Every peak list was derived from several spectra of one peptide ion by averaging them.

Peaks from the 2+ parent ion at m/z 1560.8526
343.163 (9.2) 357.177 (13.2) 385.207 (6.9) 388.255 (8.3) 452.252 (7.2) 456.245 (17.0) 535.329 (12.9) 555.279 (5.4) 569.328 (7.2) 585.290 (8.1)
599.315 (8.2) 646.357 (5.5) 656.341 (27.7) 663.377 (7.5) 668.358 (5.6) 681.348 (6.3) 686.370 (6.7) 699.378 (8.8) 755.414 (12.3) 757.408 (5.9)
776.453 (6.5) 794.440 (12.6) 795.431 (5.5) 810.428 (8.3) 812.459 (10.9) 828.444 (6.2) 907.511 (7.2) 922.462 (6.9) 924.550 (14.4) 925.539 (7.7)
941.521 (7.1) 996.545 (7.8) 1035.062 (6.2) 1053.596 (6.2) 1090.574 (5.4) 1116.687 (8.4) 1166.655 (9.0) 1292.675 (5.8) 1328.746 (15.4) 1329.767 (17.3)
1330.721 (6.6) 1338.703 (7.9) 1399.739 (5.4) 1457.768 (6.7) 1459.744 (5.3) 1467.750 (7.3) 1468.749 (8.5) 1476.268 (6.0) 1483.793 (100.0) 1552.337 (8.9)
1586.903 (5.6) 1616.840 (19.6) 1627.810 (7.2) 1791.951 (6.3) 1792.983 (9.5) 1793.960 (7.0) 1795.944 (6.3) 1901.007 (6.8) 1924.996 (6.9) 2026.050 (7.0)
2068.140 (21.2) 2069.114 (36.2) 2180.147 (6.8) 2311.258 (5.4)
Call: LNEVIELLQPAWQKEPDLN[+0.9840]LLQFLQK
Probability correct: 0.90
PTMs: deamidation on N19
Formula: C145H230N34O42
Explained intensity: 38%
From protein: Protein YihD (yihD, P0ADP9)
Protein positions: 6-31
Peak annotations:
m/z 2069.114: y17
m/z 1329.767: y11
m/z 456.245: b4
m/z 924.550: b8
m/z 357.177: b3
m/z 535.329: y4
m/z 794.440: b7-NH3
m/z 1792.983: b15 iso1
m/z 343.163: internal NEV
m/z 1552.337: p-NH3++
m/z 388.255: y3
m/z 925.539: b8 iso1
m/z 663.377: y5
m/z 569.328: b5
m/z 907.511: b8-NH3
m/z 1793.960: b15 iso2
m/z 2180.147: y18-NH3
m/z 1901.007: y15
m/z 776.453: y6
m/z 1791.951: b15
m/z 681.348: b6-NH3
m/z 1035.062: y17++
m/z 1586.903: y13
m/z 795.431: b7-NH3 iso1
m/z 646.357: y5-NH3
m/z 1090.574: y18-NH3++

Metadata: Sample species: Escherichia coli. Acquired with HCD fragmentation.